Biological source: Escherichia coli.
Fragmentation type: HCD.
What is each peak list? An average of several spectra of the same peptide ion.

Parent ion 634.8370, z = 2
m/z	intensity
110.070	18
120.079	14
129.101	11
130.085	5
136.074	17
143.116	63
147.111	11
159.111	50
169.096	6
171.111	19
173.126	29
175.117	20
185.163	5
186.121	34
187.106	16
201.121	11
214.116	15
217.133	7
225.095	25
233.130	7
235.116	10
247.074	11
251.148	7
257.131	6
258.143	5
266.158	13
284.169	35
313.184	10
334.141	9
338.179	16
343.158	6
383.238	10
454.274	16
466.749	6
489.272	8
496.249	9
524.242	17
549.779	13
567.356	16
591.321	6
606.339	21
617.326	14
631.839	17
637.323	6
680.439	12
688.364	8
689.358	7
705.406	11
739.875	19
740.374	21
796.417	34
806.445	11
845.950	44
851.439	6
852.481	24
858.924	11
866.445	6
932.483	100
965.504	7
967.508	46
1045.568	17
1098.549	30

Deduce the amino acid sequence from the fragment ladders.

At charge 2+, a precursor m/z of 634.8370 gives a neutral mass of 1267.659 Da.

y series from the C-terminal end, starting value H2O + H+ (19.018):
y1 147.111: +128.093 = K
y2 284.169: +137.058 = H
y3 383.238: +99.069 = V
y4 454.274: +71.036 = A
y5 567.356: +113.082 = L/I
y6 680.439: +113.083 = L/I
y8 852.481: +172.042 = a gap that fits D + G (order open)
y9 967.508: +115.027 = D
y10 1098.549: +131.041 = M
Intact peptide (MH+) less the final y ion: 170.12 = a gap that fits A + V, or G + L/I (order open)

These singly charged ions give only part of the sequence: (170.12 Da)MD(172.042 Da)LLAVHK. Any L could be I.

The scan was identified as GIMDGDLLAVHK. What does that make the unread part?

170.12 Da is GI, whose residues add up to 170.106.
172.042 Da is GD, whose residues add up to 172.048.
Whole peptide: calculated 1267.659 Da, measured 1267.659.

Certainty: 99%
Annotated peaks: Imm-H at 110.070; y1-H2O at 129.101; y1-NH3 at 130.085; a2 at 143.116; y1 at 147.111; b2 at 171.111; y2-H2O at 266.158; y2 at 284.169; y3 at 383.238; y4 at 454.274; y10++ at 549.779; y5 at 567.356; y6 at 680.439; y8 at 852.481; y9 at 967.508; y10 at 1098.549